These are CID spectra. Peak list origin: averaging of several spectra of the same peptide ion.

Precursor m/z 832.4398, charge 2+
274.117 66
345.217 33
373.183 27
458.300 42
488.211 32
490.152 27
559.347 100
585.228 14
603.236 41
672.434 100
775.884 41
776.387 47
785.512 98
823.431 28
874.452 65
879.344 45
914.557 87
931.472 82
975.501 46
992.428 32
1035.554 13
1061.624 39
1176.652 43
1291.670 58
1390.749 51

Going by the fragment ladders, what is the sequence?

For the precursor at m/z 832.4398 in charge state 2+, the neutral mass is 1662.865 Da.

y ions, from the C-terminus, starting at water plus a proton (19.018):
y? 345.217: +326.199 = an unresolved gap
y? 458.300: +113.083 = L/I
y? 559.347: +101.047 = T
y? 672.434: +113.087 = L/I
y? 785.512: +113.078 = L/I
y? 914.557: +129.045 = E
y? 1061.624: +147.067 = F
y? 1176.652: +115.028 = D
y? 1291.670: +115.018 = D
y? 1390.749: +99.079 = V
The whole peptide (MH+) lies 273.12 above the last y ion, matching a gap that fits S + W (order open)

b series, N-terminal end first, starting from the mass of a proton (1.007):
b2 274.117: +273.110 = a gap that fits S + W (order open)
b3 373.183: +99.066 = V
b4 488.211: +115.028 = D
b5 603.236: +115.025 = D
b7 879.344: +276.108 = a gap that fits E + F (order open)
b8 992.428: +113.084 = L/I

That gives [273.110]VDDFELLTL[326.199]; these steps do not settle the rest. Read L as L or I.

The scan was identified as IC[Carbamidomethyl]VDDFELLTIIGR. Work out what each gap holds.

Gap 273.110 -> IC[Carbamidomethyl] (273.115)
Gap 326.199 -> IGR (326.207)
Calculated mass 1662.865 Da; observed 1662.865 Da.

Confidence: very strong
Fragment matches:
m/z 345.217: y3
m/z 458.300: y4
m/z 559.347: y5
m/z 672.434: y6
m/z 785.512: y7
m/z 914.557: y8
m/z 1061.624: y9
m/z 1176.652: y10
m/z 1291.670: y11
m/z 1390.749: y12
m/z 775.884: y13^2+
m/z 274.117: b2
m/z 373.183: b3
m/z 488.211: b4
m/z 603.236: b5
m/z 879.344: b7
m/z 992.428: b8
m/z 585.228: b5-H2O
m/z 823.431: precursor-H2O^2+
m/z 490.152: int(C[Carbamidomethyl]VDD)
m/z 776.387: y13^2+ iso1